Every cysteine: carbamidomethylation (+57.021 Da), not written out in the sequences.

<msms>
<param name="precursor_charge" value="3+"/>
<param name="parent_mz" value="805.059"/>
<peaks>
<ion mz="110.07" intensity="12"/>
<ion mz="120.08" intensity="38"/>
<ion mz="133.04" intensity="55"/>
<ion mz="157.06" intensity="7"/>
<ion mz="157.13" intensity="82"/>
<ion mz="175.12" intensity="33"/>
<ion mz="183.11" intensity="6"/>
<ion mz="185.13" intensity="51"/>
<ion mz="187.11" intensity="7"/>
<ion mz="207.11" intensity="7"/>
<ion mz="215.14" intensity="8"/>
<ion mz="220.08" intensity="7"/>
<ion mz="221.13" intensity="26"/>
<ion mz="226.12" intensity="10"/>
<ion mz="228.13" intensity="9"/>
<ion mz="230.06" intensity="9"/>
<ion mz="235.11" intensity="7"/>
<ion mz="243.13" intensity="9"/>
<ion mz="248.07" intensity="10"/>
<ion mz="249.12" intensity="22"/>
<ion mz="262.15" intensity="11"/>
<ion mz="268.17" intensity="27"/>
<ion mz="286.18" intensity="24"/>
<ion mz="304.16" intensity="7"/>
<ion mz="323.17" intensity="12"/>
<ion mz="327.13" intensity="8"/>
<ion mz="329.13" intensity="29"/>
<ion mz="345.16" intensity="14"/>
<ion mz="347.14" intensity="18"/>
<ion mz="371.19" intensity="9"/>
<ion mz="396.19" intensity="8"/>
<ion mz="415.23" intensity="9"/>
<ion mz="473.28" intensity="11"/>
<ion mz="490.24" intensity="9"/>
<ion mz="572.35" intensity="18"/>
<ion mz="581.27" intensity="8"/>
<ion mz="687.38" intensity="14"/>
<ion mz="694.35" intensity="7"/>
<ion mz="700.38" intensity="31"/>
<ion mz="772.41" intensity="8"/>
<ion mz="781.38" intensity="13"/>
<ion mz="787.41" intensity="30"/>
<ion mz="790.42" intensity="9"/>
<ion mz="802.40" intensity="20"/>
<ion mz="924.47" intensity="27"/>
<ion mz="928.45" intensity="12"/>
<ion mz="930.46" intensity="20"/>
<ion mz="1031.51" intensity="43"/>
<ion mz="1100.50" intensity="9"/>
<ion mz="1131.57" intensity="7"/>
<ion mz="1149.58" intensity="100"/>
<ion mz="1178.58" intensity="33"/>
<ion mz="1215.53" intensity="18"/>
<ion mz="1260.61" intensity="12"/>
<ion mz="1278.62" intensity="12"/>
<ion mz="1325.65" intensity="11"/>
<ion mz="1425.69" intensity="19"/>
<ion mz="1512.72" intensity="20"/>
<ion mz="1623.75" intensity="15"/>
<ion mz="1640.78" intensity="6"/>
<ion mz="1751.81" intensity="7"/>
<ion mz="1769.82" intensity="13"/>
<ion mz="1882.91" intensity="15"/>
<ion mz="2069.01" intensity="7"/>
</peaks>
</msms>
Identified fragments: {"y1 +R": 175.12, "y2 +E": 304.16, "y3 +W": 490.24, "y5 +PI": 700.38, "y6 +S": 787.41, "y7 +H": 924.47, "y9 +PQ": 1149.58, "y10 +E": 1278.62, "y11 +F": 1425.69, "y12 +S": 1512.72, "y13 +Q": 1640.78, "y14 +E": 1769.82, "y15 +L": 1882.91, "y17 +SV": 2069.01, "y19³⁺ +LC": 781.38, "b2 +AL": 185.13, "b3 +C": 345.16, "y9-H2O": 1131.57, "y10-H2O": 1260.61, "y13-NH3": 1623.75, "y14-H2O": 1751.81, "a2": 157.13, "int SV": 187.11, "int SF-CO": 207.11, "int LE-CO": 215.14, "int CS-CO": 220.08, "int PQ": 226.12, "int CS-H2O": 230.06, "int SF": 235.11, "int LE": 243.13, "int CS": 248.07, "int CSV-H2O": 329.13, "int CSV": 347.14, "int LEQ": 371.19, "imm(H)": 110.07, "imm(F)": 120.08, "imm(C(cam))": 133.04}
Assignment: ALCSVLEQSFEPQHSPIWER
Certainty: near certain
Formula: C107H161N29O33S; Calculated monoisotopic mass: 2412.1532 Da; Share of listed intensity explained: 65%; Backbone bonds with an ion: 16 of 19; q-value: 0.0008; Protein match: Uncharacterized protein LOC118271762 (LOC118271762, A0A9R0D7X1); Protein positions: 389-408; Precursor neutral mass: 2412.155 Da

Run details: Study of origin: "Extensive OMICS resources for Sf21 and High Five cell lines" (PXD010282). The study covers Spodoptera frugiperda and Trichoplusia ni. The sample: strain: Sf21; material: cells; extract: tryptic peptides, high pH reversed-phase prefractionated; method: MaxQuant Andromeda peak list, HCD FTMS. The proteins were cleaved with trypsin. Charge deconvolution was applied to those fragments whose charge was readable.